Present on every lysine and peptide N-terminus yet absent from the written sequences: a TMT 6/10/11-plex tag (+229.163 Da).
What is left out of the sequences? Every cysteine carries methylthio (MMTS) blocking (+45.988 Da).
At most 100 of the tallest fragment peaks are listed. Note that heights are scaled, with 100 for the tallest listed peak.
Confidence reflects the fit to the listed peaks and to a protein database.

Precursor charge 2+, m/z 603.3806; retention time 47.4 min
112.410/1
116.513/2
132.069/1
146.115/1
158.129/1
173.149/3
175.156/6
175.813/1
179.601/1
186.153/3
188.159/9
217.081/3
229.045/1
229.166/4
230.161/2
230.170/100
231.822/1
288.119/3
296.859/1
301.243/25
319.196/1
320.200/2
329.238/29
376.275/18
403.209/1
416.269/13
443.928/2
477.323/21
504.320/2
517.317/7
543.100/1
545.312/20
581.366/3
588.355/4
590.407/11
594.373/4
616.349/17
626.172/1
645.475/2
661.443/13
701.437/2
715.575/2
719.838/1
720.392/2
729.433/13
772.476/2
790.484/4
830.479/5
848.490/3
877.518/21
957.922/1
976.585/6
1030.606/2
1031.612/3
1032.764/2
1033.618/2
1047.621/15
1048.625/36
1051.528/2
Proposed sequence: VSEALTK (near certain)
Modifications: only the fixed ones | Mass error: +2.8 ppm | Share of listed intensity explained: 72% | Cleavages seen: 6 of 6 | Neutral mass: 1204.747 Da
Ion assignments: 376.28 y1; 477.32 y2; 590.41 y3; 661.44 y4; 790.48 y5; 877.52 y6; 329.24 b1; 416.27 b2; 545.31 b3; 616.35 b4; 729.43 b5; 830.48 b6; 772.48 y5-H2O; 301.24 a1; 517.32 a3; 588.36 a4; 701.44 a5; 594.37 precursor-H2O(2+); 217.08 internal SE; 288.12 internal SEA; 230.17 tag ion

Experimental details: The sample is from Oryctolagus cuniculus. The sample: strain: New Zealand White; material: left ventricular myocardium; tmt channels: daunorubicin-treated and saline control, 3 animals each. Proteins were digested with trypsin. The spectra come from Q Exactive, and fragmentation was by HCD.